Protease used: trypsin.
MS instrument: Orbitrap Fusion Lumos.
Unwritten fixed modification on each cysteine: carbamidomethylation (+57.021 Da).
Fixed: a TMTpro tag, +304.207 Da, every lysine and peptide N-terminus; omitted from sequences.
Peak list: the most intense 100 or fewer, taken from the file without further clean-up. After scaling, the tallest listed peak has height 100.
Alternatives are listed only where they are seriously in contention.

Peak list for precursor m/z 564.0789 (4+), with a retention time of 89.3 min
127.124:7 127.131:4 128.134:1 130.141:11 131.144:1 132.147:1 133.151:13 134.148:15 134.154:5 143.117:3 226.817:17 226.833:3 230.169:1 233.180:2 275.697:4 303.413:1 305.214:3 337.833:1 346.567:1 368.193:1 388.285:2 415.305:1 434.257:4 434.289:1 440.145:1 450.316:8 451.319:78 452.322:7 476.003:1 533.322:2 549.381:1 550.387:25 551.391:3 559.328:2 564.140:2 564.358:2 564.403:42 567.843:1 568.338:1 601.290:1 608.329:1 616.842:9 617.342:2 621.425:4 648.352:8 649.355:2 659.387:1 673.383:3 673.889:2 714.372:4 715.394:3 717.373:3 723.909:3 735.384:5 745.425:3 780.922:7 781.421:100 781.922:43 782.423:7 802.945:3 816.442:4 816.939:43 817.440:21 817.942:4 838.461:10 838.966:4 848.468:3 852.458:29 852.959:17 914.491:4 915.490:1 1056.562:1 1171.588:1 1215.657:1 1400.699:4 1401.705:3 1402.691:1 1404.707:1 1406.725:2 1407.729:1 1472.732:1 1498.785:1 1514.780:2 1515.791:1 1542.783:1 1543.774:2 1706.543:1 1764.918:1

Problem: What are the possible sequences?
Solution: EVDSIIRDLTDAAVK
Assignment confidence: 99%

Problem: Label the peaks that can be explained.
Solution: 127.124 reporter, 127.131 reporter, 128.134 reporter, 130.141 reporter, 131.144 reporter, 132.147 reporter, 133.151 reporter, 134.148 reporter, 134.154 reporter, 275.697 y2^2, 305.214 whole tag, 434.257 b1, 434.289 y1-NH3, 451.319 y1, 452.322 y1 13C, 533.322 b2, 550.387 y2, 551.391 y2 13C, 559.328 b7^2, 608.329 b8-NH3^2, 616.842 b8^2, 617.342 b8^2 13C, 621.425 y3, 648.352 b3, 649.355 b3 13C, 673.383 b9^2, 673.889 b9^2 13C, 715.394 b10-NH3^2, 717.373 b4-H2O, 723.909 b10^2, 735.384 b4, 781.421 b11^2, 781.922 b11^2 13C, 782.423 b11^2 13C2, 816.939 b12^2, 817.440 b12^2 13C, 817.942 b12^2 13C2, 848.468 b5, 852.458 b13^2, 852.959 b13^2 13C, 1215.657 b8-NH3

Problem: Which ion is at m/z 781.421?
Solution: The ion b11^2 accounts for m/z 781.421: the first 11 residues (EVDSIIRDLTD), charge 2+.

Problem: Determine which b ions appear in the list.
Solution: b1, b2, b3, b4, b5, b7, b8, b9, b10, b11, b12 and b13.